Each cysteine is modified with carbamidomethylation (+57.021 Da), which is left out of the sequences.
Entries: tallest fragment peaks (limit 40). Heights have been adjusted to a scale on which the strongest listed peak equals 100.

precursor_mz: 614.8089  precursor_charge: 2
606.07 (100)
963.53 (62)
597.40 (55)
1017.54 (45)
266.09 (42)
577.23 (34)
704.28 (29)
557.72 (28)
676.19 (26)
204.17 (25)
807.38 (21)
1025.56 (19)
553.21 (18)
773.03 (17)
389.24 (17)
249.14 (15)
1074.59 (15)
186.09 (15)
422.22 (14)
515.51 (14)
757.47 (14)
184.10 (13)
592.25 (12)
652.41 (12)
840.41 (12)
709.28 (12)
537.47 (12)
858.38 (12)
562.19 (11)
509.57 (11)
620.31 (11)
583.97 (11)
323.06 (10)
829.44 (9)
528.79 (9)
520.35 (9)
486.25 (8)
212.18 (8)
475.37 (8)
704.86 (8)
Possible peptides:
1. QELTHCTLAR: high
Theoretical neutral mass: 1227.6030 Da
Share of listed intensity explained: 21%
Bonds covered: 4 of 9
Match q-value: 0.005
Measured neutral mass: 1227.603 Da
Residues the ladder does not order: Q1-E2, C6-R10
Assigned peaks: y8(2+) 486.25 | b5-NH3 592.25 | precursor-H2O(2+) 606.07 | y5 620.31 | y6 757.47 | y7-H2O 840.41 | y7 858.38

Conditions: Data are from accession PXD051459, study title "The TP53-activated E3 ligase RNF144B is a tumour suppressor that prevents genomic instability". organism=Mus musculus. Sample details: material: oncogene-expressing (E1A, HRas G12V) mouse embryonic fibroblasts; genotype: control shRNA (Renilla); medium: DMEM with 10% FBS. The proteins underwent trypsin digestion. Peptides were fragmented with HCD and the spectra were recorded on Orbitrap Eclipse. Fragment m/z values are accurate only to about 0.5.